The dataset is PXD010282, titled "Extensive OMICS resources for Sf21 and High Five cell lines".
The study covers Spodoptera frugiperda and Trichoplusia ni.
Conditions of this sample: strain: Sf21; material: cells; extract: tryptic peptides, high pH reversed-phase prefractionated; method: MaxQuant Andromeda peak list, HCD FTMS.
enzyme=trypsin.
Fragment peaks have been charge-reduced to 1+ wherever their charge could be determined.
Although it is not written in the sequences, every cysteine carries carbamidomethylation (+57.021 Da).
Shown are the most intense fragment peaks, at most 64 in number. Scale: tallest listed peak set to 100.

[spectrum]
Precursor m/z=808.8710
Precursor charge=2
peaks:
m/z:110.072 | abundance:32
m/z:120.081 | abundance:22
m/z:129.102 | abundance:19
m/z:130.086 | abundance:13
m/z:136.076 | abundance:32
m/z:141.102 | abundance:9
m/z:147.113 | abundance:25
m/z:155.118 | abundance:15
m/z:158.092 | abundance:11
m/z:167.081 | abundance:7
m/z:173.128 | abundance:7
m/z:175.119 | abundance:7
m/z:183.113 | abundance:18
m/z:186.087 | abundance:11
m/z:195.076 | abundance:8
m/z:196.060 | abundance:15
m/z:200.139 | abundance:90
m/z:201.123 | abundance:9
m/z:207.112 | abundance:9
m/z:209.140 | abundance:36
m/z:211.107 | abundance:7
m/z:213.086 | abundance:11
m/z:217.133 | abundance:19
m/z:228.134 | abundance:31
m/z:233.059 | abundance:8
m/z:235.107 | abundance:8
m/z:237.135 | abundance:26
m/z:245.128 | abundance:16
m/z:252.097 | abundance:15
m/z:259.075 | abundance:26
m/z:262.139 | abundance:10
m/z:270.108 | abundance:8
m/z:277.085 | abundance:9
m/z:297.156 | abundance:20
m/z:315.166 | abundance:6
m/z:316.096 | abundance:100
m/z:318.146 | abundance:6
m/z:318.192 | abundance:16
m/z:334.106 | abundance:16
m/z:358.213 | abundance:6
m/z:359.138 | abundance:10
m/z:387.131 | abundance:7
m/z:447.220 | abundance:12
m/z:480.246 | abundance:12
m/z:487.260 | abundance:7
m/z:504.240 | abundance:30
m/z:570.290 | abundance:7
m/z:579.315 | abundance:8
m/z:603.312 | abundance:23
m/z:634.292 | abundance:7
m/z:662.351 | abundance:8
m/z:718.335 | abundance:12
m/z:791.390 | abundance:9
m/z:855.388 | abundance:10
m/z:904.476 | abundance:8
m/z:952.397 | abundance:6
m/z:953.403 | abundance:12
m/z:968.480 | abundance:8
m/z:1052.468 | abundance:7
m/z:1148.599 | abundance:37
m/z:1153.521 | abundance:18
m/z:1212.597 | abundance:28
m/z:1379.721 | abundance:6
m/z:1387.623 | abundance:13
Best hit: EM(+15.99)GAPFIEM(+15.99)VGFEK
Confidence: 99%
Modifications: oxidation on M2 and oxidation on M9
Elemental formula: C72H109N15O23S2
Calculated monoisotopic mass: 1615.7262 Da
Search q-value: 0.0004
Neutral mass: 1615.727 Da
Order not fixed by the main ion series: E1-M2, P5-F6, E8-M9, G11-E13
Fragment annotation: 147.113: y1 +K, 480.246: y4 +GFE, 579.315: y5 +V, 855.388: y7 +EM(+15.99), 968.480: y8 +I, 1212.597: y10 +PF, 277.085: b2 +EM(+15.99), 334.106: b3 +G, 129.102: y1-H2O, 130.086: y1-NH3, 662.351: y6-CH4SO, 791.390: y7-CH4SO, 904.476: y8-CH4SO, 1148.599: y10-CH4SO, 213.086: b2-CH4SO, 259.075: b2-H2O, 270.108: b3-CH4SO, 316.096: b3-H2O, 387.131: b4-H2O, 358.213: PFI internal, 634.292: PFIEM(+15.99) internal, 120.081: imm. F